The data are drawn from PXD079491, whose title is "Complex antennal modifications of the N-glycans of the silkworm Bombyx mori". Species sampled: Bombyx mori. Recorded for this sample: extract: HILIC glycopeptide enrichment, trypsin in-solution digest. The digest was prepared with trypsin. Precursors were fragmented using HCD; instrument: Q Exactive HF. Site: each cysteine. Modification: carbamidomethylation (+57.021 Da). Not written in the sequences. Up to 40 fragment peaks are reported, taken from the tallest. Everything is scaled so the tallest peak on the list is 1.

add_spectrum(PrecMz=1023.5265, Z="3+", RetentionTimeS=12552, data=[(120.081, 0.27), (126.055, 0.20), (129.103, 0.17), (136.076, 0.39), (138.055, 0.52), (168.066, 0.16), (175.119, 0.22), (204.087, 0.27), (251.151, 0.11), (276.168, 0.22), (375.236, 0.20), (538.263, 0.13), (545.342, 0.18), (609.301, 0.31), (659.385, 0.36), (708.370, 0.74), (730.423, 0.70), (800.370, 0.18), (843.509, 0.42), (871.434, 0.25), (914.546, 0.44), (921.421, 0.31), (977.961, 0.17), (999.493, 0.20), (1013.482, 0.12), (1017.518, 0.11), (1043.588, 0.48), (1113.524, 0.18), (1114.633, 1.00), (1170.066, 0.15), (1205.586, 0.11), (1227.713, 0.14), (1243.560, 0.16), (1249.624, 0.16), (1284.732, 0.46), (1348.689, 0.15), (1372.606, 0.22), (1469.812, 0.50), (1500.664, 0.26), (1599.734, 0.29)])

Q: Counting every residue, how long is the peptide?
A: It has 29 residues.

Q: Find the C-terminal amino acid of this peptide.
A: The residue is arginine (R).

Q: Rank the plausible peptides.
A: HIDTAAVYQDEEQVGQGIAEAIANGLVTR (prob. 99%)

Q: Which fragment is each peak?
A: 1114.633: y11+, 708.370: b7+, 730.423: y7+, 1469.812: y15+, 1043.588: y10+, 1284.732: y13+, 914.546: y9+, 843.509: y8+, 136.076: Y immonium, 659.385: y6+, 609.301: b6+, 921.421: b17++, 1599.734: b14+, 1500.664: b13+, 871.434: b8+, 175.119: y1+, 276.168: y2+, 1372.606: b12+, 999.493: b9+, 375.236: y3+, 800.370: b14++, 1113.524: b21++, 545.342: y5+, 977.961: b18++, 1243.560: b11+, 1170.066: b22++, 1227.713: y12+, 538.263: b5+, 1013.482: b19++, 251.151: b2+, 1017.518: prec-H2O+++, 1205.586: b23++

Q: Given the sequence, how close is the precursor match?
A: The calculated m/z comes out at 1023.5143, for an error of +11.9 ppm.

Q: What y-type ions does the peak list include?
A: y1, y2, y3, y5, y6, y7, y8, y9, y10, y11, y12, y13 and y15.

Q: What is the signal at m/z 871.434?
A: It is b8+ at m/z 871.434: the first 8 residues (HIDTAAVY), charge 1+.